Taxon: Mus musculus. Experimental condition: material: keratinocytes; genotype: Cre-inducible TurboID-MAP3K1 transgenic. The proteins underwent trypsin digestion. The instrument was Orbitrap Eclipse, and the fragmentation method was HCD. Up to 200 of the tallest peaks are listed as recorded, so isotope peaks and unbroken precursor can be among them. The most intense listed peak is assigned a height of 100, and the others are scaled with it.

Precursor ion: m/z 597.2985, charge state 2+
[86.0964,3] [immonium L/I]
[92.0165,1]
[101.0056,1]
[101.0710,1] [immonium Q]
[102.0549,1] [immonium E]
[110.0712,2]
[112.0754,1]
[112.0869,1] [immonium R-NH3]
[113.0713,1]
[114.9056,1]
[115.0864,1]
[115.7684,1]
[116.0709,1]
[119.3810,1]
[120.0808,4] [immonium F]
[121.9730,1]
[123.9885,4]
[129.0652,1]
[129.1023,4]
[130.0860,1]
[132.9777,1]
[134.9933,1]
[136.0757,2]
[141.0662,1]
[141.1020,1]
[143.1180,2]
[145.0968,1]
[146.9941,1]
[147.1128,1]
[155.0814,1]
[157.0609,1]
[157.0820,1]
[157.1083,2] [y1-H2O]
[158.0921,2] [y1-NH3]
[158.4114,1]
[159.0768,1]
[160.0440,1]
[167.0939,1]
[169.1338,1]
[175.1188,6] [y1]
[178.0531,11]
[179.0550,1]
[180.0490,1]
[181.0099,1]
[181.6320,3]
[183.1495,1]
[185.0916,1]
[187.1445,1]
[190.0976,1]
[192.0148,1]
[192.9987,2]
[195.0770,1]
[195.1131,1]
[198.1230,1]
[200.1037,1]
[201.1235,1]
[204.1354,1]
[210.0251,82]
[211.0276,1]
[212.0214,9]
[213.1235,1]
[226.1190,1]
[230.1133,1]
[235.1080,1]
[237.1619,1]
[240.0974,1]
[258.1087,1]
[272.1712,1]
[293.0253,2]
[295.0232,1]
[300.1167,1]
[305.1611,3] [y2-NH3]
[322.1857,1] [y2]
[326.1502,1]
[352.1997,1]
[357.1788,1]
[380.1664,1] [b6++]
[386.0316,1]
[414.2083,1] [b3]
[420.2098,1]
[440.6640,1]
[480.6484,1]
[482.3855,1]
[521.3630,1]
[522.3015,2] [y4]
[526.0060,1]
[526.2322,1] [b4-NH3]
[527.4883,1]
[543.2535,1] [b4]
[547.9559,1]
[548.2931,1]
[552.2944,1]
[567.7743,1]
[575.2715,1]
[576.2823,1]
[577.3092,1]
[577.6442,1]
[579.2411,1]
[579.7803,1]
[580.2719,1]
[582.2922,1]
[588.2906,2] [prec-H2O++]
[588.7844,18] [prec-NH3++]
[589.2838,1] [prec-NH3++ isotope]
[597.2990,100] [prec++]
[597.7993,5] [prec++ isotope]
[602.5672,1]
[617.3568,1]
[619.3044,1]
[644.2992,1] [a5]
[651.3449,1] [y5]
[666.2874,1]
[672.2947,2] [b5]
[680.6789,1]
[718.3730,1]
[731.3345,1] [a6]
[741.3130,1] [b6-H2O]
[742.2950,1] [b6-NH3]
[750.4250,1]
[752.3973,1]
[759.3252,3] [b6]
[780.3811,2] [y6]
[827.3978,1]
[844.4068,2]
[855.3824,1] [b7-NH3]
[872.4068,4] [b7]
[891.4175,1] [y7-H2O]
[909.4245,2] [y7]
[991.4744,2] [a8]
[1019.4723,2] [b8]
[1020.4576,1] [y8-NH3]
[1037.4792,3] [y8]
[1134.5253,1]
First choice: RQEEESLFR, 99%
Modifications: none
Intensity explained: 50%
Bond coverage: 8 of 8
Residues the ladder does not order: none